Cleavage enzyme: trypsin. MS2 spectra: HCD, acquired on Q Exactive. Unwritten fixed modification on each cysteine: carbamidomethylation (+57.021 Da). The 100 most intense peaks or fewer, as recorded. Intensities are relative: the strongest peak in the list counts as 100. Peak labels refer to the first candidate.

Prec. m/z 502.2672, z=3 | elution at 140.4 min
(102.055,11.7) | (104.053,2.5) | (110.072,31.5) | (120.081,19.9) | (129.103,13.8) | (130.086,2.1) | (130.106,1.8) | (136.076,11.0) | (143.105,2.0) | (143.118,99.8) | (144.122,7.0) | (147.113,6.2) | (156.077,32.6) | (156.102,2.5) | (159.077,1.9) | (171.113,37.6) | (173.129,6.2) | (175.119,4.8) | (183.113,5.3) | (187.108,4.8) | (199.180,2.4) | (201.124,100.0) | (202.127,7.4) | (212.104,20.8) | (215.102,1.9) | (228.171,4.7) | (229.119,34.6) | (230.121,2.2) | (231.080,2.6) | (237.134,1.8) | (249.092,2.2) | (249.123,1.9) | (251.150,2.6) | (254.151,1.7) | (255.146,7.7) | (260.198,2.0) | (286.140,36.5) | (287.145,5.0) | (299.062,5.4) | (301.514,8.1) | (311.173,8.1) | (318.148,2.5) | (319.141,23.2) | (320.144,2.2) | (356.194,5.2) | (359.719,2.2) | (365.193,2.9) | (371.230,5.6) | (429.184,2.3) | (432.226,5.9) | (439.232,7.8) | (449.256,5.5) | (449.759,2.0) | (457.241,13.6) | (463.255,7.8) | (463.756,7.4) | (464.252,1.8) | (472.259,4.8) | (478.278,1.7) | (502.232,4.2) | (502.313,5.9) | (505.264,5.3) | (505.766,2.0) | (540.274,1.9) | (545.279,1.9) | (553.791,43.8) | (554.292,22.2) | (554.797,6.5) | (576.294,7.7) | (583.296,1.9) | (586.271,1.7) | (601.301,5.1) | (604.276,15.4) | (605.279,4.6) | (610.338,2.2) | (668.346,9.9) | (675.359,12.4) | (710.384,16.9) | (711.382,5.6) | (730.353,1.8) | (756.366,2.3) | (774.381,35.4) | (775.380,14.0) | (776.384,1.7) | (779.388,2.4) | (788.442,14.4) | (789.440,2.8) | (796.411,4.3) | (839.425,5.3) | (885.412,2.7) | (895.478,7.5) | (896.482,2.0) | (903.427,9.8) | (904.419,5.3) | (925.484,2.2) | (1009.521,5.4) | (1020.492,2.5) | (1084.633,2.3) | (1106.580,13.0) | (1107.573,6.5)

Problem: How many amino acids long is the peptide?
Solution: Number of residues: 13.

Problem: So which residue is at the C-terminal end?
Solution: That is tyrosine (Y).

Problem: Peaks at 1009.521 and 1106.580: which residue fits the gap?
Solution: The spacing of 97.059 matches proline (P), whose residue mass is 97.053.

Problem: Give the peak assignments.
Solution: 110.072 imm H; 136.076 imm Y; 143.118 a2; 144.122 a2 M+1; 171.113 b2; 286.140 b3; 287.145 b3 M+1; 311.173 int(PNV); 319.141 y2; 320.144 y2 M+1; 365.193 int(VQH); 432.226 y3; 439.232 int(PNVQ); 478.278 int(QHVI); 505.264 y8²⁺; 505.766 y8²⁺ M+1; 545.279 y9-NH3²⁺; 553.791 y9²⁺; 554.292 y9²⁺ M+1; 554.797 y9²⁺ M+2; 610.338 y10²⁺; 668.346 y5; 675.359 int(PNVQHV); 779.388 y6-NH3; 796.411 y6; 895.478 y7; 896.482 y7 M+1; 1009.521 y8; 1106.580 y9

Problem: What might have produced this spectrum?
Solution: GLDIPNVQHVIHY (confidence 99%)

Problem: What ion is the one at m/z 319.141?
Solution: m/z 319.141 is labelled y2, which refers to the last 2 residues (HY), charge 1+.

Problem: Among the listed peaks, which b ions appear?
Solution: b2 and b3.

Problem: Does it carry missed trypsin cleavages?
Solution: It has none.